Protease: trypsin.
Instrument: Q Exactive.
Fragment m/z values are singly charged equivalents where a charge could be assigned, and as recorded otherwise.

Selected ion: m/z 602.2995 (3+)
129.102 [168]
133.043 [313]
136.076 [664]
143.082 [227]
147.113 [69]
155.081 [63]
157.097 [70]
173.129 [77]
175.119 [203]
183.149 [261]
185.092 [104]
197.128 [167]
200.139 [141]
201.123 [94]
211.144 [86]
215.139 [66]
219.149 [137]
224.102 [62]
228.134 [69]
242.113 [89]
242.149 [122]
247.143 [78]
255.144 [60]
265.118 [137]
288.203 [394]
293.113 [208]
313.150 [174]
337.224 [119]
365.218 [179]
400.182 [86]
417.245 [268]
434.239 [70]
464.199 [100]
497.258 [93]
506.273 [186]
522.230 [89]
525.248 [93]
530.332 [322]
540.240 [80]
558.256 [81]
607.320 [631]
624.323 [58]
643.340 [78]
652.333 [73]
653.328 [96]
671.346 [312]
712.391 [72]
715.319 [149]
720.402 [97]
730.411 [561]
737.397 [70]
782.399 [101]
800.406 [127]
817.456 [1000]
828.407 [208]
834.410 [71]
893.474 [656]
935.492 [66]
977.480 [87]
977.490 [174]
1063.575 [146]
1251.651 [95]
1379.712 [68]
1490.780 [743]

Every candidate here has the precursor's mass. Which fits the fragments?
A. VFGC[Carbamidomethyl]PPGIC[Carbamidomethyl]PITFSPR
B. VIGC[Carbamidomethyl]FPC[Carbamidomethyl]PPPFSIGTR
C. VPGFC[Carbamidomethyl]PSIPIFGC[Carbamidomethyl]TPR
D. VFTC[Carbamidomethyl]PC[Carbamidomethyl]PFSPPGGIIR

A
Matching b and y ions: 11 for A, 1 for B, 2 for C and 3 for D.

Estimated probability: 99%
Annotation: 133.04 (imm C(cam)), 175.12 (y1), 219.15 (a2), 247.14 (b2), 255.14 (y2-NH3), 365.22 (internal PPGI), 464.20 (b4), 506.27 (y4), 525.25 (internal PPGIC[Carbamidomethyl]), 607.32 (y5), 643.34 (internal PITFSP), 671.35 (y12^2), 715.32 (b7), 720.40 (y6), 817.46 (y7), 828.41 (b8), 977.49 (y8)